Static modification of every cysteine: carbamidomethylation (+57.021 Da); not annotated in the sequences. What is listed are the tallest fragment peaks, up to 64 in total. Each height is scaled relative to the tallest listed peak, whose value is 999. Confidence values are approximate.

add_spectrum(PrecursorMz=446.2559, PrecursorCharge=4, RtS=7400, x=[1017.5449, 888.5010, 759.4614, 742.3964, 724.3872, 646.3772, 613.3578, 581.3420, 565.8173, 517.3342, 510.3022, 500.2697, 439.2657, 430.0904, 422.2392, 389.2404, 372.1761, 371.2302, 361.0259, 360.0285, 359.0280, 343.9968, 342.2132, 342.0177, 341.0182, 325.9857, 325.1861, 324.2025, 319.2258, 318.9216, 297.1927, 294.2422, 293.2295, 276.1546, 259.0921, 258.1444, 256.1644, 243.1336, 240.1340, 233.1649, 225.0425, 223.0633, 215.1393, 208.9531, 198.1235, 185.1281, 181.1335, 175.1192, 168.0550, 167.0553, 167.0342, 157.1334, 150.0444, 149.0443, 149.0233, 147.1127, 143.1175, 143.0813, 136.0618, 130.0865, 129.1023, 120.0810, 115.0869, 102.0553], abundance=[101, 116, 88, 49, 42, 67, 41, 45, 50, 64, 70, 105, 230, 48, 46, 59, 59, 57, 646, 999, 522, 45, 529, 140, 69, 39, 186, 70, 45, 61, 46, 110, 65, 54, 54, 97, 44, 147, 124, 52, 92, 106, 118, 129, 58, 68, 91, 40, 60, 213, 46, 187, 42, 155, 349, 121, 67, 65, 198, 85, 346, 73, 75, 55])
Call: KVNPAAALEELEKIEK
Probability correct: 99%
Mods: none; Elemental formula: C79H136N20O26; Calculated monoisotopic mass: 1780.9935 Da; Mass error: +0.6 ppm; Intensity explained: 34%; Cleavages seen: 13 of 15; From protein: U3 small nucleolar RNA-associated protein 14 homolog A (UTP14A, Q9BVJ6); Position in protein: 273-288; Neutral mass: 1780.994 Da
Annotation: 147.1127 y1 +K; 276.1546 y2 +E; 389.2404 y3 +I; 517.3342 y4 +K; 646.3772 y5 +E; 759.4614 y6 +L; 888.5010 y7 +E; 1017.5449 y8 +E; 565.8173 y9(2+) +L; 342.2132 b3 +KVN; 439.2657 b4 +P; 510.3022 b5 +A; 581.3420 b6 +A; 129.1023 y1-18; 130.0865 y1-17; 258.1444 y2-18; 371.2302 y3-18; 500.2697 y8-18(2+); 324.2025 b3-18; 325.1861 b3-17; 422.2392 b4-17; 240.1340 int PAA; 256.1644 int AAL; 372.1761 int LEE; 102.0553 immonium E

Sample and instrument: Derived from Homo sapiens. Primary PBMCs stimulated and dexamethasone-treated; nuclear proteins extracted and fractionated into four fractions; shotgun LC-MS/MS on a Q Exactive. Recorded for this sample: material: peripheral blood mononuclear cells; treatment: inflammatory stimulation plus dexamethasone; extract: nuclear proteins; method: Q Exactive LC-MS/MS. The proteins underwent trypsin digestion. Fragmented by HCD.